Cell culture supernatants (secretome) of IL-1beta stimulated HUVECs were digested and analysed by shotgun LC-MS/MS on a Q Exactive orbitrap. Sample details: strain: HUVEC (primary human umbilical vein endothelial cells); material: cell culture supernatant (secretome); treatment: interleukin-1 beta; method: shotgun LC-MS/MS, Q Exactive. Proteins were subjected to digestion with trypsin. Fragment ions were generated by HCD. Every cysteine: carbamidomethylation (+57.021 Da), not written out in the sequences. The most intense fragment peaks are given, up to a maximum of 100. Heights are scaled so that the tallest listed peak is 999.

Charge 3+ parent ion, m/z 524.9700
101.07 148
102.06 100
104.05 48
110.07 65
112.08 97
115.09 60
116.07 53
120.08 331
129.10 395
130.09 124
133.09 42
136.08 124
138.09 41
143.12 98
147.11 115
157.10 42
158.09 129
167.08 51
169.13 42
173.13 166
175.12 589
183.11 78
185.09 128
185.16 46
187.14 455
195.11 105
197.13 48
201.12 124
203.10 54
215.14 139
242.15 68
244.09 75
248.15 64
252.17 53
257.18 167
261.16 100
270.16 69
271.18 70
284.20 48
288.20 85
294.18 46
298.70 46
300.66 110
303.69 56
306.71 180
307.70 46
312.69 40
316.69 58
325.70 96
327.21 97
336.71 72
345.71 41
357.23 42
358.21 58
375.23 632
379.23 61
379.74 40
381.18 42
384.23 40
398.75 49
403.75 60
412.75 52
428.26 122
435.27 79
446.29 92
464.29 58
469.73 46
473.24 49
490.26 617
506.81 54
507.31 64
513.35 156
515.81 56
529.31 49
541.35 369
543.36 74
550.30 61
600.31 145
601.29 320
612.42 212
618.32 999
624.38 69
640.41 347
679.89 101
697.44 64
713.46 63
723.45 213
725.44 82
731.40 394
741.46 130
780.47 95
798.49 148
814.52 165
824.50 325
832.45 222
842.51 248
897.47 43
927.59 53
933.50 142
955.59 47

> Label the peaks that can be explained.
{"175.12": "y1 +R", "288.20": "y2 +I", "375.23": "y3 +S", "490.26": "y4 +D", "618.32": "y5 +Q", "731.40": "y6 +L", "832.45": "y7 +T", "933.50": "y8 +T", "327.21": "b3 +GLR", "428.26": "b4 +T", "541.35": "b5 +I", "271.18": "b5++", "640.41": "b6 +V", "741.46": "b7 +T", "842.51": "b8 +T", "955.59": "b9 +L", "158.09": "y1-NH3", "357.23": "y3-H2O", "358.21": "y3-NH3", "473.24": "y4-NH3", "600.31": "y5-H2O", "601.29": "y5-NH3", "300.66": "y5-H2O++", "723.45": "b7-H2O", "824.50": "b8-H2O", "412.75": "b8-H2O++", "143.12": "a2", "513.35": "a5", "612.42": "a6", "713.46": "a7", "814.52": "a8", "173.13": "internal VT-CO", "183.11": "internal VT-H2O", "185.09": "internal TT-H2O", "187.14": "internal TI-CO", "197.13": "internal TI-H2O", "201.12": "internal VT", "203.10": "internal TT", "215.14": "internal TI", "242.15": "internal LQ", "244.09": "internal QD", "101.07": "imm(Q)"}

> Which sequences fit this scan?
GLRTIVTTLQDSIR (fairly confident, 90%)

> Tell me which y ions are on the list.
y1, y2, y3, y4, y5, y6, y7 and y8.

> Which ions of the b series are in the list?
b3, b4, b5, b6, b7, b8 and b9.

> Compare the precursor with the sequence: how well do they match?
The m/z should be 524.9738 in theory, so the error is -7.2 ppm.

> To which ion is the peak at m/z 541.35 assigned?
m/z 541.35 = b5; the first 5 residues (GLRTI), charge 1+.